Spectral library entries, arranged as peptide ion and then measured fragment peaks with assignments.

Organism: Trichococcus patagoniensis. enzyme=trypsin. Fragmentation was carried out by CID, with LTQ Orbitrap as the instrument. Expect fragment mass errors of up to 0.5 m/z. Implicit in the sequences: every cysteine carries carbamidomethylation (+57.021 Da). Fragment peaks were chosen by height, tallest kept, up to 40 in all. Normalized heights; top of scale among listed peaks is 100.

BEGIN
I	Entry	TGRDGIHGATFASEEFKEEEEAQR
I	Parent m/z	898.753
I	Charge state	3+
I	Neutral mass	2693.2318
mass | abundance % | ion
----- | ----- | -----
503.3 | 20 | y(4)
548.4 | 22 | b(11)-18^2
584.0 | 27 | b(12)-18^2
592.8 | 24 | b(12)^2
600.3 | 24 | b(6)
627.4 | 21 | b(13)-18^2
632.3 | 20 | y(5)
692.0 | 35 | 
737.3 | 42 | b(7)
756.0 | 36 | y(12)^2
756.8 | 23 | 
761.3 | 33 | y(6)
765.6 | 100 | b(15)^2
766.5 | 23 | 
825.1 | 23 | 
839.0 | 72 | b(16)^2
865.4 | 34 | 
870.6 | 20 | 
872.4 | 42 | 
884.4 | 50 | 
886.7 | 33 | 
887.5 | 22 | 
890.2 | 37 | y(7)
958.3 | 35 | 
959.0 | 20 | 
967.8 | 35 | b(18)^2
979.7 | 35 | y(17)^2
1018.4 | 42 | y(8)
1019.5 | 24 | y(8) isotope
1032.3 | 46 | b(19)^2
1096.3 | 36 | b(20)^2
1097.1 | 39 | 
1133.2 | 42 | y(20)^2
1161.2 | 54 | b(21)^2
1165.4 | 44 | y(9)
1184.4 | 20 | b(12)
1185.5 | 20 | 
1196.8 | 25 | b(22)^2
1261.2 | 24 | 
1529.4 | 23 | b(15)
END
Reliability: 99%